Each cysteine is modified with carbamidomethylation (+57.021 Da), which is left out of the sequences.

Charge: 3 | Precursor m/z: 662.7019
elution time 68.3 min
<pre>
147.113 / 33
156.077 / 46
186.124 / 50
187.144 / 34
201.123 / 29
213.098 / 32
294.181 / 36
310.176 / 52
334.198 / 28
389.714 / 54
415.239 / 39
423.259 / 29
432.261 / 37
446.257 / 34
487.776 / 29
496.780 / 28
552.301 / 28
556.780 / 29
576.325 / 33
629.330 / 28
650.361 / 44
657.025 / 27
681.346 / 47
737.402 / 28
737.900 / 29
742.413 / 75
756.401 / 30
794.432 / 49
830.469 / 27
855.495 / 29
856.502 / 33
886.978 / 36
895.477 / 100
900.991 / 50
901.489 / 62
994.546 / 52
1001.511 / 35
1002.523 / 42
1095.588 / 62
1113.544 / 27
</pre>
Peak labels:
* 147.113 = y1 +K
* 310.176 = y2 +Y
* 423.259 = y3 +L
* 552.301 = y4 +E
* 681.346 = y5 +E
* 794.432 = y6 +L
* 895.477 = y7 +T
* 994.546 = y8 +V
* 1095.588 = y9 +T
* 737.402 = y12++ +HQL
* 900.991 = y15++ +DVI
* 186.124 = b2 +GK
* 650.361 = b6
* 389.714 = b7++ +Q
* 446.257 = b8++ +L
* 496.780 = b9++ +T
* 487.776 = b9-H2O++
* 657.025 = prec-NH3+++
* 201.123 = int TV
* 737.900 = y12++ isotope
* 901.489 = y15++ isotope
Proposed sequence: GKDVIHQLTVTLEELYK, 99%
Modified residues: none | Chemical formula: C90H148N22O28 | Precursor error: +0.3 ppm | Matched intensity: 58% | Backbone bonds with an ion: 13 of 16 | Taxon: Psylliodes chrysocephalus | Stretches of unproven order: G1-K2, D3-I5

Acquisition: The specimen is from Psylliodes chrysocephalus. The sample: material: whole body, adult females (pool of 4). Protease used: trypsin. The instrument in this experiment was Q Exactive; ions were fragmented by HCD.